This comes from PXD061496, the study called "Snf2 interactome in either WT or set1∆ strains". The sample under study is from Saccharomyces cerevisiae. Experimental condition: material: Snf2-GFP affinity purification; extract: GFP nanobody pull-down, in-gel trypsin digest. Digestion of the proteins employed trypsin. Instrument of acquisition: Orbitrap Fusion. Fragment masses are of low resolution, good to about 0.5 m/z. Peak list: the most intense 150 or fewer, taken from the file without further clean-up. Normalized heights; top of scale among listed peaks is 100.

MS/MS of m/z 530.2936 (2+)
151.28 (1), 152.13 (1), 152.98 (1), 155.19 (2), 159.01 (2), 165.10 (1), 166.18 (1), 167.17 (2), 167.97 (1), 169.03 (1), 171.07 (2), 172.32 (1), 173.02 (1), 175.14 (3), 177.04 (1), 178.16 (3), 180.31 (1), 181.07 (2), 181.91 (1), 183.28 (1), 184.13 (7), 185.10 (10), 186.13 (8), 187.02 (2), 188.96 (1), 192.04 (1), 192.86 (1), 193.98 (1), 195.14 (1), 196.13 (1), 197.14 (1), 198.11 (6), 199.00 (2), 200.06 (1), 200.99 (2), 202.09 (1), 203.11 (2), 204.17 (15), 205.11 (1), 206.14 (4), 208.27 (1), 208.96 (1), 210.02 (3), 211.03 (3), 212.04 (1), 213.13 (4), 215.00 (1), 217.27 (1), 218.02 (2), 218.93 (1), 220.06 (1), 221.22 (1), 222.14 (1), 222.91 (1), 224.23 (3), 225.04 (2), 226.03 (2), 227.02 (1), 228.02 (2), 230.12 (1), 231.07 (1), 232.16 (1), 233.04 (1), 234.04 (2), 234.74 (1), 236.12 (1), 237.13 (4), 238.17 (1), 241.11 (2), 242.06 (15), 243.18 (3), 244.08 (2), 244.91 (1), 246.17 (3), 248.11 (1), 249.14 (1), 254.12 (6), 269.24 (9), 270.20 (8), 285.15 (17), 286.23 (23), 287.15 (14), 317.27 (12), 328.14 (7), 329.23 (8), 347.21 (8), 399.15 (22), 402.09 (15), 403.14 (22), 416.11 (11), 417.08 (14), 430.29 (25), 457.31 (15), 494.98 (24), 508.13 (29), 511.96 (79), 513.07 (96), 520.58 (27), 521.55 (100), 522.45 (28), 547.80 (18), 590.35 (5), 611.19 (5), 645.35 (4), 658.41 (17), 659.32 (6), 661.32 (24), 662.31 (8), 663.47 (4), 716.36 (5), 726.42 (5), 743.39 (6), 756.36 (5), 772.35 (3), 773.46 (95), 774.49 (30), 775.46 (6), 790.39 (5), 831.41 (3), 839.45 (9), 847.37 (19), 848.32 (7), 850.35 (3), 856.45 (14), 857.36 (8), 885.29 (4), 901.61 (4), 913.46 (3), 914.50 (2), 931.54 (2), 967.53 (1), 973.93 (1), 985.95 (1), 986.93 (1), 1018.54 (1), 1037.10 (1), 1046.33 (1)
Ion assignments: 204.17 y(2)+, 269.24 b(2)-H2O+, 287.15 b(2)+, 317.27 y(3)+, 402.09 b(3)+, 430.29 y(4)+, 457.31 b(8)++, 521.55 precursor-H2O++, 658.41 y(6)+, 659.32 y(6)+ isotope, 726.42 b(6)-NH3+, 743.39 b(6)+, 756.36 y(7)-NH3+, 773.46 y(7)+, 774.49 y(7)+ isotope, 839.45 b(7)-NH3+, 856.45 b(7)+, 857.36 b(7)+ isotope, 901.61 y(8)+, 913.46 b(8)+
Proposed sequence: [Carbamidomethyl]-TKDNNLLGK [0.75] or TK[Carbamidomethyl]DNNLLGK [0.10]
Precursor neutral mass: 1058.573 Da